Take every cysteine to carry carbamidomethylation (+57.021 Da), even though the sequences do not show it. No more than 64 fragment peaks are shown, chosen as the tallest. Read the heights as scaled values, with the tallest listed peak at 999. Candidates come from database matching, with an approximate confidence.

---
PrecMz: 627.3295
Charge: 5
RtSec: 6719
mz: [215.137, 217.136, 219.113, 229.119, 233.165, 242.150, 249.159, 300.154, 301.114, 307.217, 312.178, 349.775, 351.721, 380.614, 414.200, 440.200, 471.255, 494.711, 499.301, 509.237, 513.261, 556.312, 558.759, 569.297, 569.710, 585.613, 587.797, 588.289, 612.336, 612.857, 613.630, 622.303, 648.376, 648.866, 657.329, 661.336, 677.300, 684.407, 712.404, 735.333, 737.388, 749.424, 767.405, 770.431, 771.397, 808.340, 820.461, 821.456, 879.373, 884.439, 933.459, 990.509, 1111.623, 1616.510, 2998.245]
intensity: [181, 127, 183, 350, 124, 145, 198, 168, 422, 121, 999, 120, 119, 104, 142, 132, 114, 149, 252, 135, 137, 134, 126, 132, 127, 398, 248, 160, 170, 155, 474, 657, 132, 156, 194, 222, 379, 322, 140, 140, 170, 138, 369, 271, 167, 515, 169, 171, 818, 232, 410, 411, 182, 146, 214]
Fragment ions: 499.30 = y4 | 556.31 = y10++ | 587.80 = b11++ | 612.86 = y11++ | 648.38 = y12++ | 661.34 = b12++ | 684.41 = y6 | 712.40 = y13++ | 1111.62 = y10
Interpretation: KKPVEFGSADDFM[+15.9949]LQQAIAQLDGKPVQR
Chance of being right: 0.90
PTMs: oxidation on M13
Matched intensity: 13%
Backbone bonds with an ion: 8 of 27
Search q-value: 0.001
Protein's organism: Cupriavidus metallidurans
Neutral mass: 3131.611 Da
Stretches of unproven order: K1-D11, M13-Q15, A19-D22, G23-K24, P25-R28

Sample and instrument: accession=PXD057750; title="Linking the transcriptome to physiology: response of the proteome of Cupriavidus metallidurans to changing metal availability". Organism of origin: Cupriavidus metallidurans CH34. Experimental condition: medium: Tris-buffered mineral salt medium with sodium gluconate. Digested with trypsin. Fragment spectra were generated by HCD and measured on Orbitrap Exploris 480.